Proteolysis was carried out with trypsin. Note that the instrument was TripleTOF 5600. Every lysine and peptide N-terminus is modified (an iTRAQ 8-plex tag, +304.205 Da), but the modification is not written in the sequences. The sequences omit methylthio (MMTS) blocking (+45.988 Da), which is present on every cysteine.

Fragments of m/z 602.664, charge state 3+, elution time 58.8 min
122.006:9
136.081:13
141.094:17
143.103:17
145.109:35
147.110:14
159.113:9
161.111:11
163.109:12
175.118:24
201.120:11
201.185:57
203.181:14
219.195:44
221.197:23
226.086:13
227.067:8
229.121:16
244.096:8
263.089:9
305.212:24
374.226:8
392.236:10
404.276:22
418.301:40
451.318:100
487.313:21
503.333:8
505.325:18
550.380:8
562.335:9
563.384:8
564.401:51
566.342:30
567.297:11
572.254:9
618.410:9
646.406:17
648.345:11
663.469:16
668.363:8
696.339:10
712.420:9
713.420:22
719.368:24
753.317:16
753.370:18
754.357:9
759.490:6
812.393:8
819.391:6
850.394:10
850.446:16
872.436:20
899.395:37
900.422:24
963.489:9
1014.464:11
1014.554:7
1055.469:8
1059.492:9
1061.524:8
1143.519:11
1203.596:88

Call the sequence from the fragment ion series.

With m/z 602.664 and charge 3+, the precursor has a neutral mass of 1804.970 Da.

y series read C-terminus first; origin at water plus a proton (19.018):
y1 451.318: +432.300 = K(+304.21)
y2 564.401: +113.083 = L/I
y3 663.469: +99.068 = V
Last y ion to MH+: 1142.51 = residues left unassigned

For the b series, read from the N-terminus and start from a proton (1.007):
b1 418.301: +417.294 = L/I with the terminal +304.21
b2 567.297: +148.996 = C(+45.99)
b3 696.339: +129.042 = E
b4 753.370: +57.031 = G
b5 900.422: +147.052 = F
b6 1014.464: +114.042 = N
b7 1143.519: +129.055 = E
MH+ - H2O - last b ion: 644.45 = residues left unassigned

The match is the peptide LCEGFNEVLK. Its calculated mass is 1804.968 Da. Telling L from I takes more than these masses.

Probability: 0.99
Marked peaks:
* 451.32 = y1
* 564.40 = y2
* 418.30 = b1
* 900.42 = b5
* 305.21 = tag ion
* 872.44 = a5
* 753.37 = b4
* 663.47 = y3
* 1014.46 = b6
* 567.30 = b2
* 1143.52 = b7
* 696.34 = b3